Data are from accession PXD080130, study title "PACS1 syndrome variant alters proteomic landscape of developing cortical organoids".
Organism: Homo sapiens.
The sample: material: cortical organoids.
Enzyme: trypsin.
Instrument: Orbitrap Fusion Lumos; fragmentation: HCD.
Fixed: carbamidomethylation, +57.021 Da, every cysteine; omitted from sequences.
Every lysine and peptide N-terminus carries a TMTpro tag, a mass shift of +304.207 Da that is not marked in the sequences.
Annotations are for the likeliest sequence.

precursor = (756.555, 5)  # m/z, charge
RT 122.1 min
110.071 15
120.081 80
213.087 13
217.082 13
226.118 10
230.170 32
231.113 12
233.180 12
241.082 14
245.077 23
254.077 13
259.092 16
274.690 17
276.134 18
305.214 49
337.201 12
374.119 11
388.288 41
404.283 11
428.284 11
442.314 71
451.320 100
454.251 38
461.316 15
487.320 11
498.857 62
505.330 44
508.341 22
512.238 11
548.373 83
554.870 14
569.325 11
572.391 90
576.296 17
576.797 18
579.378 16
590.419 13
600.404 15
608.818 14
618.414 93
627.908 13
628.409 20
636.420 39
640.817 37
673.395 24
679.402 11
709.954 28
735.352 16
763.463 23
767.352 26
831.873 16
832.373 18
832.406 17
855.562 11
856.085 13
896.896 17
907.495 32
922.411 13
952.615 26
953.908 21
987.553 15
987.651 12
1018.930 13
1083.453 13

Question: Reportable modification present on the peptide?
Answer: Yep: oxidation on M7, phosphorylation on S9 and phosphorylation on S10.

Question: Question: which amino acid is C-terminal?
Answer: Lysine (K).

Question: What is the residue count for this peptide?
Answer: Length: 22 residues.

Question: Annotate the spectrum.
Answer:
451.320 y1
442.314 y2++
498.857 y3++
572.391 y4++
636.420 y5++
709.954 y6++
461.316 b1
673.395 b3
337.201 b3++
907.495 b5
454.251 b5++
576.296 b7++
640.817 b8++
627.908 y5-NH3++
374.119 int DEE
120.081 Imm-F
305.214 cleaved tag
576.797 b7++ isotope

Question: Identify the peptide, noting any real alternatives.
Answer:
* RPDYAPM[+15.9949]ES[+79.9663]S[+79.9663]DEEDEEFQFIKK, near certain, 99%

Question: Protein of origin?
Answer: Microfibrillar-associated protein 1 (MFAP1, P55081), residues 44 to 65.

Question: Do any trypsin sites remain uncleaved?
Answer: Missed cleavage count: 1; located after K21.

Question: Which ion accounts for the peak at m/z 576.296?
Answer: At m/z 576.296 the ion is b7++, which denotes the first 7 residues (RPDYAPM), charge 2+.